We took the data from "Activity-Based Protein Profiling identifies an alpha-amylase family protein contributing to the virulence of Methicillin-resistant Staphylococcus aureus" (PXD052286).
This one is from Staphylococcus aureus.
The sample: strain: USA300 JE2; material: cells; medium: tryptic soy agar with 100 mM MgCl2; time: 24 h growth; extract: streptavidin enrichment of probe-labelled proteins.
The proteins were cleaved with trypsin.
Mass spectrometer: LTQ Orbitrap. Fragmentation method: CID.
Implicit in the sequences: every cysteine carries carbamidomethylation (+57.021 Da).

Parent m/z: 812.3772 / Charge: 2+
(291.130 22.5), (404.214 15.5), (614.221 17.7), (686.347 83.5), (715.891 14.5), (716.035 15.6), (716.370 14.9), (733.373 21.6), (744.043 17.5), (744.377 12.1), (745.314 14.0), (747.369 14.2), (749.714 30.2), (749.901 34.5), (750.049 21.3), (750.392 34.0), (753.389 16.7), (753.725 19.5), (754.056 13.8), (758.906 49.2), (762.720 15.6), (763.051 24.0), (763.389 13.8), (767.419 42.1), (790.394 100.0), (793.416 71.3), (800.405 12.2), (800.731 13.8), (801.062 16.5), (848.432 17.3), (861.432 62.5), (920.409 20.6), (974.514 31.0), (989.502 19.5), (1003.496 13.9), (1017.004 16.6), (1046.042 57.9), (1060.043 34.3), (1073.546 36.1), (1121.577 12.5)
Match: EGNDSFLAGPTEATSK
Certainty: very likely, 90%
Could also be: -
PTMs: none; Elemental formula: C68H106N18O28; Share of listed intensity explained: 22%; Cleavages seen: 5 of 15; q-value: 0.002; From protein: Formate acetyltransferase (pflB, Q99WZ7); Position in protein: 38-53; Taxon: Staphylococcus aureus; Observed mass: 1622.740 Da; Peptide ends: one end was not made by the enzyme
Interpreted peaks: [(790.39, "y(8)"), (861.43, "y(9)"), (974.51, "y(10)"), (733.37, "y(7)"), (745.31, "b(7)-H2O"), (1121.58, "y(11)")]